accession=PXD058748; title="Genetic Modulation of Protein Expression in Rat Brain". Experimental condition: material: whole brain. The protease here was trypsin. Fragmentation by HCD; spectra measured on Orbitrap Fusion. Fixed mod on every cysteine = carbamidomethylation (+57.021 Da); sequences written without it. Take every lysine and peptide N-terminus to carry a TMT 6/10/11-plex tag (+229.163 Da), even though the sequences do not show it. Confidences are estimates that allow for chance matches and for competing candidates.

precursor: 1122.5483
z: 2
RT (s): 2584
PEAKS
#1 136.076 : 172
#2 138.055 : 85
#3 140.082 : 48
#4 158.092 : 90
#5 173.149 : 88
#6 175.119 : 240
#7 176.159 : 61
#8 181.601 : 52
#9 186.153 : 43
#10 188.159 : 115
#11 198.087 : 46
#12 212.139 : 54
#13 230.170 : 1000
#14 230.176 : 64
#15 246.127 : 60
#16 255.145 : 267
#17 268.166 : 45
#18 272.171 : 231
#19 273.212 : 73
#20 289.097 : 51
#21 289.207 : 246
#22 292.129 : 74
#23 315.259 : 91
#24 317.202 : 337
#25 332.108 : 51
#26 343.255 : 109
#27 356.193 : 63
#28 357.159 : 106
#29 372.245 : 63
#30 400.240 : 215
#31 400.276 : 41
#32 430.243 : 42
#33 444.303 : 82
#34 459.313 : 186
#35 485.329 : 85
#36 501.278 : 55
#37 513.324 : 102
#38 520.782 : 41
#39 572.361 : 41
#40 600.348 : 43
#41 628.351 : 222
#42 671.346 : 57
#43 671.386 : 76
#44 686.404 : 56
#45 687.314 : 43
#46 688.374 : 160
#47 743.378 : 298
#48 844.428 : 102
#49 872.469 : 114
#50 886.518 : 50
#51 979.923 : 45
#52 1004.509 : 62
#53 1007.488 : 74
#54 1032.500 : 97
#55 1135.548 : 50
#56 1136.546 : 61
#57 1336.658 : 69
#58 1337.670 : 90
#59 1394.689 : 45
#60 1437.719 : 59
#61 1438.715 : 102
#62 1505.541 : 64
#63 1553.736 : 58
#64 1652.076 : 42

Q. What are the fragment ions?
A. 136.076 (immonium Y), 158.092 (y1-NH3), 175.119 (y1), 230.170 (tag ion), 255.145 (y2-NH3), 272.171 (y2), 289.207 (a1), 317.202 (b1), 332.108 (int. DDT), 356.193 (y3-NH3), 400.240 (b2-CH4SO), 430.243 (y4), 501.278 (y5), 513.324 (b3-CH4SO), 600.348 (y6), 628.351 (b4-CH4SO), 671.386 (y7), 743.378 (b5-CH4SO), 844.428 (b6-CH4SO), 1007.488 (b7-CH4SO), 1135.548 (b8-CH4SO), 1136.546 (b8-CH4SO M+1), 1336.658 (y12), 1337.670 (y12 M+1), 1437.719 (y13), 1438.715 (y13 M+1)

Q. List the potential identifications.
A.
* SM(ox)IDDTYQCLTAVAGTPR (0.99)

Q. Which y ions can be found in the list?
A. y1, y2, y4, y5, y6, y7, y12 and y13.